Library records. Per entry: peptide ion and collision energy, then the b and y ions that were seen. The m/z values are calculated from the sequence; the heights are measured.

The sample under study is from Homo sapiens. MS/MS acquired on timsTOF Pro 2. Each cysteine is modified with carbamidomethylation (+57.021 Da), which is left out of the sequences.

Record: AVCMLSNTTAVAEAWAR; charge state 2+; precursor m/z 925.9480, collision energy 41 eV
331.143 : 66 = b3
432.235 : 41 = y3
462.184 : 71 = b4
503.272 : 35 = y4
575.268 : 43 = b5
632.315 : 36 = y5
662.300 : 50 = b6
703.352 : 84 = y6
802.421 : 24 = y7
873.458 : 25 = y8
877.391 : 10 = b8
974.505 : 10 = y9
1075.553 : 72 = y10
1148.544 : 40 = b11
1189.596 : 62 = y11
1219.581 : 21 = b12
1276.628 : 100 = y12
1348.624 : 23 = b13
1389.712 : 35 = y13
1419.661 : 14 = b14
1520.753 : 11 = y14
1680.783 : 10 = y15

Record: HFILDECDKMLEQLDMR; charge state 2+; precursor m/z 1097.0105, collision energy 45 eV
306.159 : 100 = y2
398.219 : 39 = b3
626.330 : 82 = b5
662.329 : 89 = y5
791.372 : 36 = y6
1030.430 : 43 = b8
1163.591 : 36 = y9
1278.618 : 86 = y10
1438.649 : 93 = y11

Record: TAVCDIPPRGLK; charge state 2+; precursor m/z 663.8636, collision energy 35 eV
272.160 : 6 = b3
432.191 : 23 = b4
473.319 : 22 = y4
547.218 : 14 = b5
570.372 : 5 = y5
667.425 : 100 = y6
780.509 : 5 = y7
895.536 : 11 = y8
1055.567 : 16 = y9
1067.530 : 17 = b10
1154.635 : 5 = y10

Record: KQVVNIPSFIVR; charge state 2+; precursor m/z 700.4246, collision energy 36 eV
257.161 : 37 = b2
274.187 : 32 = y2
356.229 : 21 = b3
455.298 : 12 = b4
534.340 : 25 = y4
621.372 : 6 = y5
682.425 : 34 = b6
718.425 : 100 = y6
831.509 : 21 = y7
945.552 : 46 = y8
1013.578 : 7 = b9
1044.620 : 36 = y9
1126.662 : 21 = b10
1143.688 : 25 = y10
1271.747 : 34 = y11

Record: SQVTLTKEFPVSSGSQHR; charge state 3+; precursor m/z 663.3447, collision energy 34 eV
216.098 : 37 = b2
312.178 : 20 = y2
315.166 : 16 = b3
379.681 : 32 = y7²⁺
416.214 : 23 = b4
440.236 : 35 = y3
477.741 : 41 = y9²⁺
517.779 : 69 = b9²⁺
527.268 : 19 = y4
551.275 : 95 = y10²⁺
584.290 : 9 = y5
630.346 : 49 = b6
671.322 : 31 = y6
679.844 : 17 = y12²⁺
730.368 : 9 = y13²⁺
731.383 : 27 = b14²⁺
758.354 : 100 = y7
786.910 : 20 = y14²⁺
837.434 : 40 = y15²⁺
857.422 : 46 = y8
886.968 : 19 = y16²⁺
887.483 : 41 = b8
954.475 : 30 = y9
1034.552 : 36 = b9
1101.544 : 27 = y10
1230.586 : 9 = y11
1358.681 : 19 = y12
1459.729 : 9 = y13

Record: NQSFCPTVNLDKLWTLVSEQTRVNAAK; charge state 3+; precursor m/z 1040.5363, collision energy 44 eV
403.230 : 64 = y4
477.209 : 91 = b4
637.240 : 40 = b5
658.399 : 20 = y6
887.506 : 20 = y8
922.523 : 40 = y16²⁺
980.037 : 87 = y17²⁺
1036.579 : 69 = y18²⁺
1093.600 : 45 = y19²⁺
1117.052 : 24 = b19²⁺
1242.184 : 20 = y22²⁺
1322.200 : 100 = y23²⁺
1359.189 : 18 = b23²⁺
1395.734 : 44 = y24²⁺
1439.250 : 80 = y25²⁺
1487.248 : 40 = b26²⁺

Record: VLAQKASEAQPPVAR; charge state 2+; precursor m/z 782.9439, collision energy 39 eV
246.156 : 27 = y2
412.255 : 24 = b4
442.277 : 20 = y4
539.330 : 100 = y5
540.350 : 37 = b5
611.388 : 40 = b6
667.389 : 18 = y6
698.420 : 6 = b7
738.426 : 24 = y7
827.462 : 21 = b8
867.468 : 37 = y8
898.499 : 13 = b9
954.500 : 34 = y9
1025.537 : 32 = y10
1026.558 : 13 = b10
1123.611 : 18 = b11
1153.632 : 37 = y11
1281.691 : 11 = y12
1352.728 : 14 = y13
1390.769 : 19 = b14

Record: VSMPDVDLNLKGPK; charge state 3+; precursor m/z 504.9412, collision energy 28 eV
301.187 : 95 = y3
415.201 : 81 = b4
492.298 : 100 = y9²⁺
542.366 : 71 = y5
549.811 : 19 = y10²⁺
598.338 : 84 = y11²⁺
656.409 : 59 = y6
744.323 : 43 = b7
769.493 : 38 = y7
884.520 : 52 = y8
983.588 : 90 = y9
1098.615 : 19 = y10
1195.668 : 45 = y11

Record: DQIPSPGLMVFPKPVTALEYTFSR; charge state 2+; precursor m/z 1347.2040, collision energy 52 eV
357.177 : 54 = b3
510.267 : 27 = y4
1185.597 : 100 = b11
1186.610 : 24 = y10
1410.745 : 24 = b13
1508.811 : 61 = y13

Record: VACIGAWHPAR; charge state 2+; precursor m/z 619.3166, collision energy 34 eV
175.119 : 32 = y1
331.143 : 100 = b3
343.209 : 28 = y3
444.228 : 16 = b4
480.268 : 35 = y4
501.249 : 8 = b5
572.286 : 16 = b6
666.347 : 10 = y5
737.384 : 17 = y6
794.406 : 70 = y7
895.424 : 43 = b8
907.490 : 30 = y8
1067.520 : 29 = y9
1138.557 : 19 = y10

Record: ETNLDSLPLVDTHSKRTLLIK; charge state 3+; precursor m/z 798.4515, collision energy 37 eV
231.098 : 11 = b2
345.140 : 100 = b3
373.281 : 10 = y3
458.225 : 50 = b4
479.824 : 26 = y8²⁺
548.353 : 43 = y9²⁺
573.251 : 28 = b5
598.877 : 58 = y10²⁺
656.391 : 11 = y11²⁺
660.284 : 21 = b6
705.925 : 60 = y12²⁺
762.467 : 47 = y13²⁺
810.993 : 80 = y14²⁺
867.535 : 22 = y15²⁺
871.609 : 38 = y7
911.051 : 89 = y16²⁺
968.565 : 57 = y17²⁺
1025.107 : 24 = y18²⁺
1067.579 : 15 = b19²⁺
1082.128 : 27 = y19²⁺
1082.573 : 33 = b10
1095.700 : 23 = y9
1132.652 : 11 = y20²⁺
1196.747 : 27 = y10
1620.979 : 42 = y14